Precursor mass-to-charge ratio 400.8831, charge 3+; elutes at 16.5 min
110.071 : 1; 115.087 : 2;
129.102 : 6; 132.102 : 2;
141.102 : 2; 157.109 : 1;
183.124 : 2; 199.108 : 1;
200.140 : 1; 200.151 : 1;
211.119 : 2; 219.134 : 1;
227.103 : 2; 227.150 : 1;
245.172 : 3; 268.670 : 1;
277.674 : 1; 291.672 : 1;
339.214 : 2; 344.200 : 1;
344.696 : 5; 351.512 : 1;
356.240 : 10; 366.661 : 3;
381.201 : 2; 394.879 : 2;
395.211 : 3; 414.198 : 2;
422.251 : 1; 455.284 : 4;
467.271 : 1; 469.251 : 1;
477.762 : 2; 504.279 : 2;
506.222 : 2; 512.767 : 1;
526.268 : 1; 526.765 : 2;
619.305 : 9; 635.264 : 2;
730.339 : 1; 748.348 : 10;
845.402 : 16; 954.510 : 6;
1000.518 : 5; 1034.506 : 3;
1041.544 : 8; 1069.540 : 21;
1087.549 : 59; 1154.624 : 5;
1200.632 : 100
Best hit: RAKPEDRESL, probability 99%
Mods: none | Elemental formula: C49H85N17O18 | Calculated mass: 1199.6258 Da | Precursor error: +1.3 ppm | Explained intensity: 61% | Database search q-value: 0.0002 | Source protein: Mitochondrial ubiquitin ligase activator of NFKB 1 (MUL1, Q969V5) | Position in protein: 289-298
Ions assigned:
ion	m/z
precursor	1200.63
b9	1069.54
y7	845.40
b3	356.24
y6	748.35
y5	619.31
a9	1041.54
precursor-NH3^3	395.21
precursor-H2O^3	394.88
b3-NH3	339.21
b9-NH3^2	526.77
y1	132.10
y4	504.28
b2-NH3	211.12
y7-H2O^2	414.20
y2	219.13
b9-H2O^2	526.27
y6-H2O	730.34
a2	200.15
b4^2	227.15
b5^2	291.67

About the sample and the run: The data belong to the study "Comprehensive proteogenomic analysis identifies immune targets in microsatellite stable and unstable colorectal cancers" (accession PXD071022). Sample: Homo sapiens. Conditions of this sample: material: primary tumor tissue (colon); clinical group: colorectal adenocarcinoma; extract: HLA class I peptides (W6/32 immunoprecipitation). Take into account that no protease digestion was applied to these peptides. Acquisition instrument: Orbitrap Ascend.